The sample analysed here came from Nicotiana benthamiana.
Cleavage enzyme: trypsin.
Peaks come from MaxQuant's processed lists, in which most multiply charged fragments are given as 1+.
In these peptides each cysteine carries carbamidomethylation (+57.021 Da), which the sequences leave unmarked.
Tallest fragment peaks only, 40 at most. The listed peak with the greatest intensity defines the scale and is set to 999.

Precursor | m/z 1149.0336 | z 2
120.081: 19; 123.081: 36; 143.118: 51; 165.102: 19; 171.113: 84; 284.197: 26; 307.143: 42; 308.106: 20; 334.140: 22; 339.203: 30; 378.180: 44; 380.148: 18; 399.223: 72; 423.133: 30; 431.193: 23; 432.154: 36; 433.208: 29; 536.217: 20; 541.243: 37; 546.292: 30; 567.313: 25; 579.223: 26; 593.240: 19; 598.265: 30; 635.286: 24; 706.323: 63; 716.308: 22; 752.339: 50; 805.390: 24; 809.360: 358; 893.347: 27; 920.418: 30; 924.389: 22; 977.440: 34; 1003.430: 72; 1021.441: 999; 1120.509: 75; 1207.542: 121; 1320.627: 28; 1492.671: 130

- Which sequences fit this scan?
  AVLDFCVGDLSVPDGPGGYACK 99%

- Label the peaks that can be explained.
  307.14 [y2]; 378.18 [y3]; 541.24 [y4]; 598.27 [y5]; 752.34 [y7]; 809.36 [y8]; 924.39 [y9]; 1021.44 [y10]; 1120.51 [y11]; 1207.54 [y12]; 1320.63 [y13]; 1492.67 [y15]; 171.11 [b2]; 284.20 [b3]; 399.22 [b4]; 546.29 [b5]; 706.32 [b6]; 805.39 [b7]; 977.44 [b9]; 1003.43 [y10-H2O]; 143.12 [a2]; 308.11 [int. FC]; 423.13 [int. DFC]; 432.15 [int. CVGD]; 536.22 [int. LDFC]; 120.08 [F immonium]

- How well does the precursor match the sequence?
  Since the calculated m/z is 1149.0325, the error works out to +1.0 ppm.

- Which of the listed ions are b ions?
  b2, b3, b4, b5, b6, b7 and b9.

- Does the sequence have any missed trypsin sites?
  None.